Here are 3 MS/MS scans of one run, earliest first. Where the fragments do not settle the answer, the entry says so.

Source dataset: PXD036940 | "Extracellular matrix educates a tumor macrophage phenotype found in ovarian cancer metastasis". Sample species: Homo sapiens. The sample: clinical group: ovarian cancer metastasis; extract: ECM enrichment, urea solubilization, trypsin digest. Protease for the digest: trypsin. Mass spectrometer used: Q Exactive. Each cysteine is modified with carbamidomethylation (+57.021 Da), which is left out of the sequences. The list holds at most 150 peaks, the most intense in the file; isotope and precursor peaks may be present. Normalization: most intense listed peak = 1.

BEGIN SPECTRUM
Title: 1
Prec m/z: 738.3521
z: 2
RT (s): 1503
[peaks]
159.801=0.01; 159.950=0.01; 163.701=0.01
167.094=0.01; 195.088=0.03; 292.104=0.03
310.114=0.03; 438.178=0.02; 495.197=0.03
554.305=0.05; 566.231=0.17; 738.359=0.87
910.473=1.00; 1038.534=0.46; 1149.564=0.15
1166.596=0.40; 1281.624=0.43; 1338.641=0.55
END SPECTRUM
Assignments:
1038.534: y9
1166.596: y11
1281.624: y12
1338.641: y13
195.088: b2
310.114: b3
438.178: b5
495.197: b6
1149.564: y11-NH3
292.104: b3-H2O
167.094: a2
738.359: prec^2
Putative IDs:
- HGDAGGIVPQYSM(+15.99)K, 0.50
- HGDAGGIVP(+15.99)QYSMK, 0.30
- anything else, 0.20

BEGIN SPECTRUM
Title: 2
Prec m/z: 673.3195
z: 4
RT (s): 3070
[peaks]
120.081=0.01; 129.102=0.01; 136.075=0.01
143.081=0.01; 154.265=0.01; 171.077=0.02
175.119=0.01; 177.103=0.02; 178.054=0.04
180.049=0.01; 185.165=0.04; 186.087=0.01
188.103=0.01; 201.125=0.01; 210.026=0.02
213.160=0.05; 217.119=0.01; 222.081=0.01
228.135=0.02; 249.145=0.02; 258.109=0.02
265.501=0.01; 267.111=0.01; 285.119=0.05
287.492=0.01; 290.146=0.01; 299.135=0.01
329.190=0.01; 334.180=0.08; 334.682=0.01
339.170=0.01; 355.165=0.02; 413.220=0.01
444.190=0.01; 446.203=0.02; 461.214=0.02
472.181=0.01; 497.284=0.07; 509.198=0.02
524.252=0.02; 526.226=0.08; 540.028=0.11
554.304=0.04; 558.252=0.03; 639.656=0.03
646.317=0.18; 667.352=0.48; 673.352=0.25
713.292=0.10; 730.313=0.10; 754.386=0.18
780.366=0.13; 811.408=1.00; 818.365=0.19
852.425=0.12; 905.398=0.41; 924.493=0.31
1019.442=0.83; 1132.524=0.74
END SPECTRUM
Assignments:
175.119: y1
329.190: y3
497.284: y5
249.145: y5^2
554.304: y6
667.352: y7
334.180: y7^2
754.386: y8
811.408: y9
924.493: y10
852.425: y19^2
730.313: b8
646.317: y14-NH3^2
472.181: b5-NH3
713.292: b8-NH3
177.103: a2
290.146: a3
143.081: internal P(+15.99)G-CO
171.077: internal P(+15.99)G
186.087: internal GQ
258.109: internal P(+15.99)GS
285.119: internal P(+15.99)GN
299.135: internal GAP(+15.99)G
526.226: internal P(+15.99)GNP(+15.99)GA
120.081: imm F
334.682: y7^2 M+1
Putative IDs:
- GFP(+15.99)GNP(+15.99)GAP(+15.99)GSP(+15.99)GPAGQQGAIGSP(+15.99)GPAGPR, 0.35
- anything else, 0.65

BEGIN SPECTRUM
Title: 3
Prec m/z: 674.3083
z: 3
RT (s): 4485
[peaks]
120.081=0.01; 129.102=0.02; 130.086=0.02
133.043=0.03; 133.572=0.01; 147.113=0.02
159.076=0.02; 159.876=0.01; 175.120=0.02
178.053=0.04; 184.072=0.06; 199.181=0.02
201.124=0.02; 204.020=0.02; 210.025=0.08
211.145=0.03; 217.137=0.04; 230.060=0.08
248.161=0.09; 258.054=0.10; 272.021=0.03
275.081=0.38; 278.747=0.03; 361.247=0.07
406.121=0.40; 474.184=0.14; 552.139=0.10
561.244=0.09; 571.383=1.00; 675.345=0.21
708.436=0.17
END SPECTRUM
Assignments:
147.113: y1
248.161: y2
361.247: y3
571.383: y5
708.436: y6
275.081: b2
406.121: b3
129.102: y1-H2O
130.086: y1-NH3
258.054: b2-NH3
133.043: a1
159.076: internal GT
211.145: internal PL
120.081: imm F
Putative IDs:
- CNMIN(+0.98)GTDGDSFHPLITK, 0.90
Elemental formula: C85H133N23O30S2; Theoretical neutral mass: 2019.9030 Da; Source protein: Lysosome membrane protein 2 (SCARB2, Q14108); Position in protein: 245-262; Organism: Homo sapiens